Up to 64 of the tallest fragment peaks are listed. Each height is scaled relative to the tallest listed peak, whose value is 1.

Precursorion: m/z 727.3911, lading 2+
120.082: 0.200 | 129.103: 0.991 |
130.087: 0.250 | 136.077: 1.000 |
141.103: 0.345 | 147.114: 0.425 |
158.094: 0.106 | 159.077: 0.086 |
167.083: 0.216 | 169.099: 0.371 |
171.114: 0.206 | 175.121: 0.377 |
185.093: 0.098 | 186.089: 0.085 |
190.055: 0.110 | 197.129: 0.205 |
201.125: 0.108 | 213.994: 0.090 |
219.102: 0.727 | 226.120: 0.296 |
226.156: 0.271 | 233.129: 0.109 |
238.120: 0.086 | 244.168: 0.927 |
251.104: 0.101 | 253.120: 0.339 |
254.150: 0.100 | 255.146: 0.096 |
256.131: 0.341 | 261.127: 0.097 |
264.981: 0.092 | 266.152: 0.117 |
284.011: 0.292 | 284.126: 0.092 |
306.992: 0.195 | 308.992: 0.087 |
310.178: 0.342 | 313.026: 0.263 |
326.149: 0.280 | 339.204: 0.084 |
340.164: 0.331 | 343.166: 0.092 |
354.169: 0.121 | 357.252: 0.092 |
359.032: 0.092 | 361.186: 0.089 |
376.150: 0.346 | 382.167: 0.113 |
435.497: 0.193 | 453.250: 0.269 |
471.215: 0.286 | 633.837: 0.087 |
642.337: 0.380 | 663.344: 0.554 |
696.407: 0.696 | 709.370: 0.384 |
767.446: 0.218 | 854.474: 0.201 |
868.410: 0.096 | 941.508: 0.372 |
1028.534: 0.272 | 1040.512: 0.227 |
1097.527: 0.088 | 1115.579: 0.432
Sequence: [Acetyl]-KPASSSSAPQNIPK
Probability: 98%
Modified residues: acetylation on the N-terminus
Matched intensity: 42%
Stretches of unproven order: P2-A3, P9-N11
Labelled peaks: y1 = 147.114, y2 = 244.168, y3 = 357.252, y6 = 696.407, y7 = 767.446, y8 = 854.474, y9 = 941.508, y10 = 1028.534, y11 = 1115.579, y13++ = 642.337, b1 = 171.114, b3 = 339.204, b11 = 1097.527, y1-H2O = 129.103, y1-NH3 = 130.087, y2-H2O = 226.156, int. PAS-H2O = 238.120, int. PAS = 256.131, int. PQN = 340.164, int. PASS = 343.166, int. PQNI = 453.250

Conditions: The biological material was derived from Homo sapiens. The protease used was trypsin. Fragmentation | HCD.